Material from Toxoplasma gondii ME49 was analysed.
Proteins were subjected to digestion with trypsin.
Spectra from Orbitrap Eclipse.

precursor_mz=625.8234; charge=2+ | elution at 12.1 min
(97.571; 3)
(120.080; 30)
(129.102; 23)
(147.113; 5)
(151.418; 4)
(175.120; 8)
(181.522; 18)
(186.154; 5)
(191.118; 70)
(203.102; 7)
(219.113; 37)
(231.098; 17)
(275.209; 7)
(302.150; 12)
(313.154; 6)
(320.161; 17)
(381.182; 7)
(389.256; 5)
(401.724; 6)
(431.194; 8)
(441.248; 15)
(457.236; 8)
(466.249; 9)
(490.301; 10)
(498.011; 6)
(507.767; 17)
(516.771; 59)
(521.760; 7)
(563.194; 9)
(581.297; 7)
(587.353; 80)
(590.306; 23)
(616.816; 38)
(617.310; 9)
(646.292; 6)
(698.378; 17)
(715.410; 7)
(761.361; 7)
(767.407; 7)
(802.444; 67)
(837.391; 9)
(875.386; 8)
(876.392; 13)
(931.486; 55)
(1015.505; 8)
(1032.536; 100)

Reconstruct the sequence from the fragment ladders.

Precursor (2+) at m/z 625.8234: neutral mass 1249.632 Da.

Reading from the C-terminal end, the y series starts at water plus a proton (19.018):
y1 147.113: +128.095 = K
y2 275.209: +128.096 = K
y3 389.256: +114.047 = N
y4 490.301: +101.045 = T
y5 587.353: +97.052 = P
y6 715.410: +128.057 = Q
y7 802.444: +87.034 = S
y8 931.486: +129.042 = E
y9 1032.536: +101.050 = T
From: last y ion; to: whole peptide (MH+); difference: 218.10 = a gap that could be A + F

The b series is read from the N-terminus and starts from a proton (1.007):
b2 219.113: +218.106 = a gap that could be A + F
b3 320.161: +101.048 = T
b 761.361: +441.200 = an open gap

Together the steps give (218.106 Da)TESQPTNKK, with each open stretch written as its mass.

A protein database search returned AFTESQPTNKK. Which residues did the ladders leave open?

- AF: calculated 218.106, observed 218.106
The whole peptide comes to 1249.630 Da, against 1249.632 measured.

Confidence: 99%
Fragment assignments: 120.080 imm. F, 129.102 y(1)-H2O, 147.113 y(1), 191.118 a(2), 203.102 internal TE-CO, 219.113 b(2), 231.098 internal TE, 275.209 y(2), 302.150 b(3)-H2O, 313.154 internal SQP, 320.161 b(3), 389.256 y(3), 401.724 y(7)++, 431.194 b(4)-H2O, 441.248 internal PTNK, 457.236 y(8)-H2O++, 466.249 y(8)++, 490.301 y(4), 507.767 y(9)-H2O++, 516.771 y(9)++, 581.297 y(10)-H2O++, 587.353 y(5), 590.306 y(10)++, 616.816 prec-H2O++, 617.310 prec-NH3++, 646.292 b(6)-H2O, 698.378 y(6)-NH3, 715.410 y(6), 761.361 b(7), 802.444 y(7), 931.486 y(8), 1015.505 y(9)-NH3, 1032.536 y(9)